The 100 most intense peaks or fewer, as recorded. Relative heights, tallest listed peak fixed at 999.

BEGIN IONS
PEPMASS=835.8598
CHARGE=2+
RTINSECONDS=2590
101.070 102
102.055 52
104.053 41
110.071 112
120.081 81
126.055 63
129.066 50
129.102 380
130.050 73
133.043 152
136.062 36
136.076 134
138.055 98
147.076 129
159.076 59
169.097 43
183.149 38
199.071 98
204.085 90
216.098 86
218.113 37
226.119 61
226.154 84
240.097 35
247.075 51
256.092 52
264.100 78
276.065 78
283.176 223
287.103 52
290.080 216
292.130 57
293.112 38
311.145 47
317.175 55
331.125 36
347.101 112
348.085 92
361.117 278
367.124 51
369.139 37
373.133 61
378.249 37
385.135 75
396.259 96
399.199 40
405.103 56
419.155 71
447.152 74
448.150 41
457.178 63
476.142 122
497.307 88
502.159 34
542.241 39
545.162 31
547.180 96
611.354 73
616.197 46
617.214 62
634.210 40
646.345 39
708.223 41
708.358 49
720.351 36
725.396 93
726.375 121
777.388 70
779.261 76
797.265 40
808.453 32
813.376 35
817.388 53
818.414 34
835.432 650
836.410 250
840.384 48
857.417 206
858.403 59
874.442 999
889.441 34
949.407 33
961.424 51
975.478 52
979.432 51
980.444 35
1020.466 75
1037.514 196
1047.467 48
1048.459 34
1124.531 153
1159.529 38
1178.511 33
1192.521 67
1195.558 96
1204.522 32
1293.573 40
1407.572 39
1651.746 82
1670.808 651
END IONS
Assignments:
264.10  y2 +NM
777.39  y7
874.44  y8 +P
1037.51  y9 +Y
1124.53  y10 +S
1195.56  y11 +A
347.10  b3 +ADC(+57.02)
476.14  b4 +E
547.18  b5 +A
634.21  b6 +S
797.27  b7 +Y
1192.52  b11
1293.57  b12 +T
247.08  y2-NH3
361.12  y3-NH3
857.42  y8-NH3
1020.47  y9-NH3
616.20  b6-H2O
779.26  b7-H2O
159.08  a2
448.15  a4
283.18  int. PGK
396.26  int. PGKI
405.10  int. DC(+57.02)E
497.31  int. PGKIT
102.06  imm. E
104.05  imm. M
133.04  imm. C(cam)
136.08  imm. Y
Rank 1: ADC(+57.02)EASYPGKITNNM
Estimated probability: 99%
Mods: carbamidomethylation on C3 | Cleavages seen: 9 of 14 | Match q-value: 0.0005 | Residues the ladder does not order: A1-C3, G9-I11, N14-M15

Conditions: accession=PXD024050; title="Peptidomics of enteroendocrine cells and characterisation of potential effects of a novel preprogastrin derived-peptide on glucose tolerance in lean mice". The sample originates from Mus musculus. No digest: the peptides were measured without adding a protease. Mass spectrometer: Q Exactive.